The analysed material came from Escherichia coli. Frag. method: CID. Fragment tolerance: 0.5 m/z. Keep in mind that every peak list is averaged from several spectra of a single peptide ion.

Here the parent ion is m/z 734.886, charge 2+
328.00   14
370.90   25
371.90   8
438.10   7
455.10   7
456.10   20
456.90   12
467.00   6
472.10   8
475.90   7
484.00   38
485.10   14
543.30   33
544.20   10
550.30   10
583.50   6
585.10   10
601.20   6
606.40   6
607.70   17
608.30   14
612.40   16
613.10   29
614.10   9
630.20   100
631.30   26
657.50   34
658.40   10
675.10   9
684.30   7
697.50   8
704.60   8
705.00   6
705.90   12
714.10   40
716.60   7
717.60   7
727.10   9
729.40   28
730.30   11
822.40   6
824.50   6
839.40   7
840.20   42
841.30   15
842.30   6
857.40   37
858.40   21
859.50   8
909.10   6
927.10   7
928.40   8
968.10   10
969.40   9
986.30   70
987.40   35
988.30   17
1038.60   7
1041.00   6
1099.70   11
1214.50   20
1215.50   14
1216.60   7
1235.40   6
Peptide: (ac)-LVDIEQVSSTHAK
Confidence: firm
Chemical formula: C63H105N17O23
Monoisotopic mass: 1467.7569 Da
Source protein: DNA-directed RNA polymerase subunit alpha (rpoA, P0A7Z4)
Residues: 13-25
Organism: Escherichia coli
Peak labels: y6 630.20, y9 986.30, y8 857.40, y9 13C 987.40, y12(2+) 657.50, y5 543.30, y7 729.40, y6 13C 631.30, y8 13C 858.40, y11 1214.50, y4 456.10, y11(2+) 607.70, b5 612.40, y11 13C 1215.50, y10 1099.70, y7 13C 730.30, y10(2+) 550.30, y5 13C 544.20, y9-17 969.40, a4 455.10, y4-18 438.10, b7-17 822.40